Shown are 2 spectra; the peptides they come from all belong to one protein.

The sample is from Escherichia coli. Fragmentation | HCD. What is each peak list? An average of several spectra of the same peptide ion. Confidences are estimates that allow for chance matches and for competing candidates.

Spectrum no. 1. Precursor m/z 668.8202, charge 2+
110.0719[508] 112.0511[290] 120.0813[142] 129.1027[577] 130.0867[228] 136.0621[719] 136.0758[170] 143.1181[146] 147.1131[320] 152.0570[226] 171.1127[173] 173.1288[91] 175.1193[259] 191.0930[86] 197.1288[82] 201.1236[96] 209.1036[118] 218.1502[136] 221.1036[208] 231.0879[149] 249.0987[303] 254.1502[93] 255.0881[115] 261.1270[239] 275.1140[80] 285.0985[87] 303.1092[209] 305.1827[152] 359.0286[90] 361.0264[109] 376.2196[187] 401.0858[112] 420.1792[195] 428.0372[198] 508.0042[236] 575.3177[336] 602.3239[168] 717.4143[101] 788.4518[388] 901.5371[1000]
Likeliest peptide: MSH[Phospho]LAELVASAK
Match probability: 99%
Assigned peaks: 110.0719 H immonium; 129.1027 y1-H2O; 130.0867 y1-NH3; 147.1131 y1; 201.1236 y2-NH3; 218.1502 y2; 305.1827 y3; 376.2196 y4; 717.4143 y7; 788.4518 y8; 901.5371 y9

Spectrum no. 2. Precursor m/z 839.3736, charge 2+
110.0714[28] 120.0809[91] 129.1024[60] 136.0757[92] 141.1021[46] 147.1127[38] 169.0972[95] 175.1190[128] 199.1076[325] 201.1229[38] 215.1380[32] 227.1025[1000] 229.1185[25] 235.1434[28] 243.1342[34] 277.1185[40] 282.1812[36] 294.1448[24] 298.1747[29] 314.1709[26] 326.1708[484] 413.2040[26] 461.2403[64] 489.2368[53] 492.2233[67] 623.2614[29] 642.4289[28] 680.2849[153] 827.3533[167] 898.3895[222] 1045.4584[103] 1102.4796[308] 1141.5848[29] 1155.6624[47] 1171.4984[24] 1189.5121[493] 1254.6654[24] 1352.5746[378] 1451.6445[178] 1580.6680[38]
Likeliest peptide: PEVYSGFAFGMGMER
Match probability: 99%
Assigned peaks: 120.0809 F immonium; 136.0757 Y immonium; 175.1190 y1; 199.1076 a2; 201.1229 internal-EV-CO; 227.1025 b2; 229.1185 internal-EV; 298.1747 a3; 326.1708 b3; 461.2403 a4; 489.2368 b4; 492.2233 y4; 623.2614 y5; 680.2849 y6; 827.3533 y7; 898.3895 y8; 1045.4584 y9; 1102.4796 y10; 1171.4984 y11-H2O; 1189.5121 y11; 1352.5746 y12; 1451.6445 y13

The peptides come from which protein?
Phenylalanine--tRNA ligase alpha subunit (pheS, P08312).

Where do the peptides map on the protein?
MSHLAELVASAK (1-12), PEVYSGFAFGMGMER (287-301).

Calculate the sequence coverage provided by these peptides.
27 of 327 amino acid residues (8%).